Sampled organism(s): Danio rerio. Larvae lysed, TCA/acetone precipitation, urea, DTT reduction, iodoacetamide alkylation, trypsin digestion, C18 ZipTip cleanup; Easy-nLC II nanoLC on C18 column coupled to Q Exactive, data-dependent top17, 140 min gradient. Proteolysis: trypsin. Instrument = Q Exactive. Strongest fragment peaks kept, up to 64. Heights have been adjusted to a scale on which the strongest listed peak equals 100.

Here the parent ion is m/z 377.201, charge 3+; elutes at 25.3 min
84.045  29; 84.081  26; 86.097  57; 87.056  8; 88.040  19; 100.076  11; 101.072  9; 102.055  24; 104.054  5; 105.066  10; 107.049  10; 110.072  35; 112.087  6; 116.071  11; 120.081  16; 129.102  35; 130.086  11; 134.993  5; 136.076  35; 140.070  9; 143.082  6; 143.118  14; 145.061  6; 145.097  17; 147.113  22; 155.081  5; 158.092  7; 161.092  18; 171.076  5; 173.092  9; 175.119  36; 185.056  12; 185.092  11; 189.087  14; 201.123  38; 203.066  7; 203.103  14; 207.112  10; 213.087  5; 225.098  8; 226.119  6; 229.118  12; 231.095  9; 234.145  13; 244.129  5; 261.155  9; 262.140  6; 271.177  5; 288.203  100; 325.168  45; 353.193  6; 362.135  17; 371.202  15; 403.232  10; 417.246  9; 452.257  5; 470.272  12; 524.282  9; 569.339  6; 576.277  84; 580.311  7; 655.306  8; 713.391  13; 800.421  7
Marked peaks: 147.113 (y1 +K); 234.145 (y2 +S); 371.202 (y3 +H); 470.272 (y4 +V); 569.339 (y5 +V); 713.391 (y7 +GS); 800.421 (y8 +S); 229.118 (b2 +VE); 129.102 (y1-H2O); 130.086 (y1-NH3); 353.193 (y3-H2O); 452.257 (y4-H2O); 201.123 (a2); 84.045 (Imm-E-H2O); 84.081 (Imm-K-NH3); 102.055 (Imm-E); 110.072 (Imm-H)
Peptide: VETSGSVVHSK
Reliability: very high, 99%
Modified residues: none; Formula: C47H80N14O18; Monoisotopic mass: 1128.5775 Da; Explained intensity: 29%; From protein: AHNAK nucleoprotein (ahnak, F1QZ50); Location: 412-422; Protein's organism: Danio rerio; Neutral mass: 1128.581 Da